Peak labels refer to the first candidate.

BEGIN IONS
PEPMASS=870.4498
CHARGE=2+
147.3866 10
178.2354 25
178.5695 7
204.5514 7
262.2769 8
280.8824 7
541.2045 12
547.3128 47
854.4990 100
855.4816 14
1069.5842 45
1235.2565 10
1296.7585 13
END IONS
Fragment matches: 547.3128 (y5); 854.4990 (y8); 1069.5842 (y11); 541.2045 (b5-NH3)
Ranking: {"NSNQNLSGAPPLPTTTK": "about even, 60%", "other": "about even, 40%"}

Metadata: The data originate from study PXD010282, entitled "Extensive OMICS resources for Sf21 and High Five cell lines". The study covers Spodoptera frugiperda and Trichoplusia ni. The sample: strain: High Five; material: cells; extract: tryptic peptides, high pH reversed-phase prefractionated; method: MaxQuant Andromeda peak list, HCD FTMS. Peptides were generated by digestion with trypsin. Peaks come from MaxQuant's processed lists, in which most multiply charged fragments are given as 1+.